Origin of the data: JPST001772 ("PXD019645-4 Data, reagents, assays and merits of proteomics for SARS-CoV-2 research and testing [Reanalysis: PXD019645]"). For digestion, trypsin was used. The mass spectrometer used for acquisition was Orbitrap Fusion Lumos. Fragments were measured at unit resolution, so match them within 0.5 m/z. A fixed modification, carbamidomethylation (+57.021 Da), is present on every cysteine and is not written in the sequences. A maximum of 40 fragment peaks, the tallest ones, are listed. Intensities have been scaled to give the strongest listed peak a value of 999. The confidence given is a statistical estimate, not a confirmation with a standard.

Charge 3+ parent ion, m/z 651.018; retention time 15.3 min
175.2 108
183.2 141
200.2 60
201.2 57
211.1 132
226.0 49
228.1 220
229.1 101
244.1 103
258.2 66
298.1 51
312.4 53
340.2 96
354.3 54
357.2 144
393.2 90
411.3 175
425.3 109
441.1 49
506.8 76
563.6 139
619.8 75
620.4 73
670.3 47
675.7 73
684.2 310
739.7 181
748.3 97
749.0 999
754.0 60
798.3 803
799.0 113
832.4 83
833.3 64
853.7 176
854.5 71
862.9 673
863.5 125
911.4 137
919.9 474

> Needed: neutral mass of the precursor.
1950.032 Da, calculated as (m/z − 1.00728) × 3.

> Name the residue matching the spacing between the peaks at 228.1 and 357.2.
The difference is 129.1, which corresponds to glutamate (E), residue mass 129.0.

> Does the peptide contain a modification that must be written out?
No.

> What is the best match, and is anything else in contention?
1. LNEVEQLLYYLQNRR (prob. 99%)

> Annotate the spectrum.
{"y(12)^2": 798.3, "y(13)^2": 862.9, "y(14)^2": 919.9, "y(10)^2": 684.2, "b(2)": 228.1, "y(13)-H2O^2": 853.7, "b(3)": 357.2, "y(8)^2": 563.6, "b(2)-NH3": 211.1, "y(6)^2": 425.3, "y(1)": 175.2, "y(11)^2": 748.3, "b(3)-NH3": 340.2, "y(6)-NH3": 832.4, "y(7)^2": 506.8, "y(9)^2": 619.8, "b(12)^2": 754.0, "a(2)": 200.2}

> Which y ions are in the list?
y1, y6, y7, y8, y9, y10, y11, y12, y13 and y14.

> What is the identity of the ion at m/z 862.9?
m/z 862.9 represents y(13)^2, namely the last 13 residues (EVEQLLYYLQNRR), charge 2+.